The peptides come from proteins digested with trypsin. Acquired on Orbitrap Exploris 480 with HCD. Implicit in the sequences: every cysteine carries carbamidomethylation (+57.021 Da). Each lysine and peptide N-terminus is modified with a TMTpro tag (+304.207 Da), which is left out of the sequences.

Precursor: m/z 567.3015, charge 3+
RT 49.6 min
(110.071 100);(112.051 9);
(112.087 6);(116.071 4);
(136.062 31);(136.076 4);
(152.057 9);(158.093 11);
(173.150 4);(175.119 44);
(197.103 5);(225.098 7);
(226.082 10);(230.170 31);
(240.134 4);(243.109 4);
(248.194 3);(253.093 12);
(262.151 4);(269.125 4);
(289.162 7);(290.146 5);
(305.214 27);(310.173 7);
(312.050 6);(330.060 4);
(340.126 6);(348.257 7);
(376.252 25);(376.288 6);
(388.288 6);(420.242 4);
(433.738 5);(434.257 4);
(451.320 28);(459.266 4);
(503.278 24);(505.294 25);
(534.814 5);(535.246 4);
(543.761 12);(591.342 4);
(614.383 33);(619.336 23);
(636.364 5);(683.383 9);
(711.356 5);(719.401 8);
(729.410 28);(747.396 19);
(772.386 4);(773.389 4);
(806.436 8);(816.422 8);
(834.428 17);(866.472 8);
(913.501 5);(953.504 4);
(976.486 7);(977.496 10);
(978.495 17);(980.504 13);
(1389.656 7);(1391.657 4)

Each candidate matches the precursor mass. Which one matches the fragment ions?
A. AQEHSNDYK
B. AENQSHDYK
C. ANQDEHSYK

Option B. Matching the b and y ions to the spectrum gives 5 for A, 12 for B and 4 for C.

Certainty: 99%
Peak annotations:
110.071	imm. H
136.076	imm. Y
197.103	SH-CO internal
225.098	SH internal
243.109	NQ internal
253.093	HD internal
305.214	intact tag
340.126	SHD internal
348.257	a1+
376.252	b1+
433.738	y4++
451.320	y1+
505.294	b2+
535.246	b7-NH3++
543.761	b7++
591.342	a3+
614.383	y2+
619.336	b3+
719.401	a4+
729.410	y3+
747.396	b4+
806.436	a5+
816.422	b5-H2O+
834.428	b5+
866.472	y4+
953.504	y5+